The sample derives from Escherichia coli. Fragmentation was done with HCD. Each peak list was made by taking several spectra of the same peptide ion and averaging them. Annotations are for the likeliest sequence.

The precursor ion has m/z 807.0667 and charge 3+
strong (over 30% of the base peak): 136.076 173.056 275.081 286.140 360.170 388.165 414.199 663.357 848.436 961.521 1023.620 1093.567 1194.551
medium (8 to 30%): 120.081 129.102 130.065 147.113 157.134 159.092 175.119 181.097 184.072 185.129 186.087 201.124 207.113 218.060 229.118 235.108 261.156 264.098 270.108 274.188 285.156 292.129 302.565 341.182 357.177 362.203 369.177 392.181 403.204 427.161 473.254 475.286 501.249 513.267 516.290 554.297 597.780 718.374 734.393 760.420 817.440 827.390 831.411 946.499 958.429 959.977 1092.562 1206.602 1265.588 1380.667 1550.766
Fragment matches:
m/z 175.119: y1
m/z 403.204: y3
m/z 516.290: y4
m/z 663.357: y5
m/z 734.393: y6
m/z 848.436: y7
m/z 961.521: y8
m/z 1092.562: y9
m/z 1206.602: y10
m/z 1380.667: y12
m/z 1550.766: y14
m/z 959.977: y18²⁺
m/z 218.060: b2
m/z 275.081: b3
m/z 388.165: b4
m/z 501.249: b5
m/z 831.411: y7-NH3
m/z 360.170: a4
m/z 473.254: a5
m/z 270.108: int. PGD
m/z 369.177: int. PGDV
m/z 120.081: F immonium
Match: GC[+57.0215]GIIPGDVGLSSNMINAFLNNR
Est. probability: 0.99
PTMs: carbamidomethylation on C2; Molecular formula: C102H167N31O33S2; Calculated monoisotopic mass: 2418.1784 Da; Explained intensity: 39%; Order not shown by the fragments: G1-C2, P6-V9, G10-L11